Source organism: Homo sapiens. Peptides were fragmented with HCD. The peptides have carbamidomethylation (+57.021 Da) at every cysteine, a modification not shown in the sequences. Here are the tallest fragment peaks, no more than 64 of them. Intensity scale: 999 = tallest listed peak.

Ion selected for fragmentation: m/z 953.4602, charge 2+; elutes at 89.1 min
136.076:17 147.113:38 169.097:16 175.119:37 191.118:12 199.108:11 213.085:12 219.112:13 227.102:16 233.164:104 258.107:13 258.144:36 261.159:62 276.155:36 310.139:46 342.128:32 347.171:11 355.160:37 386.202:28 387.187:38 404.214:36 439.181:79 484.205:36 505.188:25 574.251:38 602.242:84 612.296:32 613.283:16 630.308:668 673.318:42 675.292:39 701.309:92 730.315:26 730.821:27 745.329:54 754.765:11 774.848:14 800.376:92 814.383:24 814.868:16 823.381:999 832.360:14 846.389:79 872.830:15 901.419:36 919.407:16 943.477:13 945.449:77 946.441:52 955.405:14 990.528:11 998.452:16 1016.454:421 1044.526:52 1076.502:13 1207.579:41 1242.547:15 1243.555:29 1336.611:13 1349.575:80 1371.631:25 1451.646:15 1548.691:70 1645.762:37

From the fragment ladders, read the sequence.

The precursor sits at m/z 953.4602 with charge 2+, so the neutral mass is 1904.906 Da.

y series, C-terminal end first, starting from the mass of water plus a proton (19.018):
y1 147.113: +128.095 = K
y2 276.155: +129.042 = E
y3 404.214: +128.059 = Q
y5 630.308: +226.094 = possibly E + P (order not shown)
y6 745.329: +115.021 = D
y7 846.389: +101.060 = T
y8 945.449: +99.060 = V
y9 1044.526: +99.077 = V
y10 1207.579: +163.053 = Y
y11 1336.611: +129.032 = E
y12 1451.646: +115.035 = D
y13 1548.691: +97.045 = P
y14 1645.762: +97.071 = P
How far from the last y ion to MH+? 260.15 = possibly F + L/I (order not shown)

Putting the steps together: <gap 260.15>PPDEYVVTD<gap 226.094>QEK. This is not a full sequence.

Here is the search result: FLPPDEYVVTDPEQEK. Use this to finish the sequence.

FL accounts for the 260.15 gap (calc. 260.152).
PE accounts for the 226.094 gap (calc. 226.095).
Whole peptide: calculated 1904.904 Da, measured 1904.906.

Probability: 99%
Annotated peaks:
imm. Y: 136.076
y1: 147.113
internal PE-CO: 199.108
internal PD: 213.085
internal PE: 227.102
a2: 233.164
internal EQ: 258.107
y2-H2O: 258.144
b2: 261.159
y2: 276.155
internal PPD: 310.139
internal PDE: 342.128
internal PEQ: 355.160
y3-H2O: 386.202
y3-NH3: 387.187
y3: 404.214
internal PPDE: 439.181
internal PEQE: 484.205
internal PDEY: 505.188
internal PPDEY: 602.242
y5-H2O: 612.296
y5-NH3: 613.283
y5: 630.308
internal PPDEYV: 701.309
y6: 745.329
y13^2: 774.848
y14-H2O^2: 814.383
y14-NH3^2: 814.868
y14^2: 823.381
y7: 846.389
y8: 945.449
y9: 1044.526
y10: 1207.579
y11: 1336.611
y12: 1451.646
y13: 1548.691
y14: 1645.762